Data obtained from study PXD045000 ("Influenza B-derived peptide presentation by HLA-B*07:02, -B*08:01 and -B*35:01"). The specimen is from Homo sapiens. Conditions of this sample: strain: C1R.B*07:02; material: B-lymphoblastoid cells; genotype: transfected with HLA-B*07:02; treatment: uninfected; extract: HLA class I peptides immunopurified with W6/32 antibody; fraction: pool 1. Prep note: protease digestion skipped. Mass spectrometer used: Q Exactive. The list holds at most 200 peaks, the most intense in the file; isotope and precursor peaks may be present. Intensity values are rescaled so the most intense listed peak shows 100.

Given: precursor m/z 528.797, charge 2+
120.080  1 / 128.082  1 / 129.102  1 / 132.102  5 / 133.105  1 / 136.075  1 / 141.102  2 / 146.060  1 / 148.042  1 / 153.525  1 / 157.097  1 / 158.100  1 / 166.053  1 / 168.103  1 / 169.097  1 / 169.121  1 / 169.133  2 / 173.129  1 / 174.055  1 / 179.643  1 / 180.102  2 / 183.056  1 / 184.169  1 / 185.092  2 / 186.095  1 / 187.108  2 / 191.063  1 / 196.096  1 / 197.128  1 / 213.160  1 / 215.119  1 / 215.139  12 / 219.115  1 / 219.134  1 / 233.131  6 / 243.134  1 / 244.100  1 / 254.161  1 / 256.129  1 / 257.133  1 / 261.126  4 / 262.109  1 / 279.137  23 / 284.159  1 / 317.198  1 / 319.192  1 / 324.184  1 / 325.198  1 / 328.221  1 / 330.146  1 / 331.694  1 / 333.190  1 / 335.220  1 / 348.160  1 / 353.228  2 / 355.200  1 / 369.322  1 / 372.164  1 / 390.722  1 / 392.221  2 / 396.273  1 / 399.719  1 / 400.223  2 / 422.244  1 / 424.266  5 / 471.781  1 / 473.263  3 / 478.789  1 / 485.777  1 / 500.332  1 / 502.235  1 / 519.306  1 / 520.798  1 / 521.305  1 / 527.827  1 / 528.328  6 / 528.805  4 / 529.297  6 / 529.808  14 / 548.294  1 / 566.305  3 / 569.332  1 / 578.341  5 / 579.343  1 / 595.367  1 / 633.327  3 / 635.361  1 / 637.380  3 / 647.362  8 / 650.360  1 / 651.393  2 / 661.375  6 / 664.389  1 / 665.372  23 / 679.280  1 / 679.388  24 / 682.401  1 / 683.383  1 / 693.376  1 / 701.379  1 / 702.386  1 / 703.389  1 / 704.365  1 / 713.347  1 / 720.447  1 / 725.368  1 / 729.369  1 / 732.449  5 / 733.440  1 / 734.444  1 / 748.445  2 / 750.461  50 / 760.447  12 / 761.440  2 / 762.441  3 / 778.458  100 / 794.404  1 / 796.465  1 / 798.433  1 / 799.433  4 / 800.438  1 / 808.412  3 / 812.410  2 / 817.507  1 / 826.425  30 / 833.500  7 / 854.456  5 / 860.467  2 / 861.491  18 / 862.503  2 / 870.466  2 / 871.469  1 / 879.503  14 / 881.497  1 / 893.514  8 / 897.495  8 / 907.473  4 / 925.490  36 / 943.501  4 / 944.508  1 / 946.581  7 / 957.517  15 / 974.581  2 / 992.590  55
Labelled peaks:
  132.102 y1
  133.105 y1 13C
  141.102 AP-CO internal
  169.097 AP internal
  169.133 a2
  197.128 b2
  215.139 y2-CH4SO
  254.161 PR internal
  261.126 y2-H2O
  279.137 y2
  324.184 b7-H2O^2
  325.198 PRA internal
  328.221 y3-CH4SO
  330.146 SLM(+15.99)-H2O internal
  333.190 b7^2
  335.220 b3-H2O
  348.160 SLM(+15.99) internal
  353.228 b3
  355.200 PGSL internal
  392.221 y3
  396.273 a4
  424.266 b4
  502.235 PGSLM(+15.99) internal
  566.305 PRAPGS internal
  569.332 y6-CH4SO
  578.341 b6
  579.343 b6 13C
  633.327 y6
  637.380 a7
  647.362 b7-H2O
  665.372 b7
  704.365 y7
  750.461 a8
  760.447 b8-H2O
  778.458 b8
  796.465 y8-CH4SO
  860.467 y8
  861.491 b9-CH4SO
  893.514 y9-CH4SO
  897.495 a9
  907.473 b9-H2O
  925.490 b9
  957.517 y9
Peptide: VPRAPGSLM(+15.99)I (confidence 0.99)
Chemical formula: C46H81N13O13S
Calculated mass: 1055.5798 Da
Backbone bonds with an ion: 8 of 9
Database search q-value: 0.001
Protein: Protein KHNYN (KHNYN, O15037)
Residues: 112-121